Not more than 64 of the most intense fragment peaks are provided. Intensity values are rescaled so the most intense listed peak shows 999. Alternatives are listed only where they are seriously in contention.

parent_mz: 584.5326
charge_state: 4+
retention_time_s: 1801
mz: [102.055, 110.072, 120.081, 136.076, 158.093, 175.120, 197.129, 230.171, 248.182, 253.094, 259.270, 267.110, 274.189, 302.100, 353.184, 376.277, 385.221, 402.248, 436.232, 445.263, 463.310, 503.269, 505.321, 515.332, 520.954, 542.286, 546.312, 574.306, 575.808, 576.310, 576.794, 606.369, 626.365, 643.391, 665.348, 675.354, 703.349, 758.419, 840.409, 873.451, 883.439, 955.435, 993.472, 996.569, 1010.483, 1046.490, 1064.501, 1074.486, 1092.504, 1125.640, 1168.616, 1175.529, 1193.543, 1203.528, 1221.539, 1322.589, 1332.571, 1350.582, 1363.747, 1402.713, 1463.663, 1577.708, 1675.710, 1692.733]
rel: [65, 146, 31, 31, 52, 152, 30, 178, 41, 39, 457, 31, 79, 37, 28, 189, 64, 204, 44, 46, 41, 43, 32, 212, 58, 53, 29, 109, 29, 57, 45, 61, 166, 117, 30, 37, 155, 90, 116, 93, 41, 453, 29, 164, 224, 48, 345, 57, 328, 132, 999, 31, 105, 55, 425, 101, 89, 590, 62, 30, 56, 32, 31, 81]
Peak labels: y(1) +R 175.120; y(2) +V 274.189; y(3) +Q 402.248; y(4) +L 515.332; y(5) +Q 643.391; y(6) +D 758.419; b(2) +(+229.16)-SQ 445.263; b(3) +E 574.306; b(4) +E 703.349; b(5) +H 840.409; b(6) +N(+0.98) 955.435; b(7) +H 1092.504; b(8) +E 1221.539; b(9) +E 1350.582; b(10) +L 1463.663; b(11) +N 1577.708; b(12) +D 1692.733; y(1)-NH3 158.093; y(3)-NH3 385.221; y(5)-NH3 626.365; b(7)-H2O 1074.486; b(8)-H2O 1203.528; b(9)-H2O 1332.571; b(12)-NH3 1675.710; a(3) 546.312; a(4) 675.354; a(7) 1064.501; a(8) 1193.543; a(9) 1322.589; int HN(+0.98) 253.094; int EH 267.110; imm E 102.055; imm H 110.072; cleaved tag 230.171
Suggested sequence: (+229.16)-SQEEHN(+0.98)HEELNDQLQVR (almost certain, 99%)
Matched intensity: 60%
Protein match: Lysine--tRNA ligase (lysS, P37477)
Protein positions: 2-18
Order not fixed by the main ion series: S1-Q2

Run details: The sample originates from Bacillus subtilis PY79. Sample details: strain: PY79; material: mature spores; extract: high pH reversed-phase peptide fraction; fraction: 1. Peptides were produced with trypsin as the protease. What were the spectra measured on? Orbitrap Fusion.